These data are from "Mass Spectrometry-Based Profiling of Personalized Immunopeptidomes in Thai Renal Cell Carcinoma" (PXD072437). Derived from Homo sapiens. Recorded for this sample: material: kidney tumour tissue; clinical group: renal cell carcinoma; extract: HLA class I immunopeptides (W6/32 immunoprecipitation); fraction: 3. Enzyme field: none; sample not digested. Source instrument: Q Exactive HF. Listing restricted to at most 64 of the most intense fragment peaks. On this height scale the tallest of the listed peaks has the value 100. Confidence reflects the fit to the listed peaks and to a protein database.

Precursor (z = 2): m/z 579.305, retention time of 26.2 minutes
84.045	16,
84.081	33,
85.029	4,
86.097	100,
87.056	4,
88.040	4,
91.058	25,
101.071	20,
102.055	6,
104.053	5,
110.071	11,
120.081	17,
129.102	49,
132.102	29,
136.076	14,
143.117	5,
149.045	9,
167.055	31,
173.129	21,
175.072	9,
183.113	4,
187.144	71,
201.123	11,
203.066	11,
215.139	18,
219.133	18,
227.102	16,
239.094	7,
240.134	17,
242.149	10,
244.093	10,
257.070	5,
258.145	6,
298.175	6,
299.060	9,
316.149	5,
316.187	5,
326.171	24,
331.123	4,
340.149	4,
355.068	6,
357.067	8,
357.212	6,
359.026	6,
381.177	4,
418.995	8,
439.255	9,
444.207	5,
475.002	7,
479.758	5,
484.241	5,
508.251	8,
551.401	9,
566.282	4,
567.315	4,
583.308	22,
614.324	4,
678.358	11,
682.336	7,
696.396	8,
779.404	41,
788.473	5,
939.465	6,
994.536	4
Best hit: KEPEVLQDSL
P(correct): 0.99
Molecular formula: C50H84N12O19 | Bond coverage: 6 of 9
Labelled peaks: 84.045 = Imm-E-H2O, 84.081 = Imm-K-NH3, 86.097 = Imm-L/I, 88.040 = Imm-D, 101.071 = Imm-Q, 102.055 = Imm-E, 132.102 = y1, 201.123 = y2-H2O, 219.133 = y2, 240.134 = b2-H2O, 258.145 = b2, 316.149 = y3-H2O, 326.171 = internal-PEV, 331.123 = internal-QDS, 439.255 = internal-PEVL, 444.207 = y4-H2O, 484.241 = b4, 566.282 = b5-NH3, 567.315 = internal-PEVLQ, 583.308 = b5, 696.396 = b6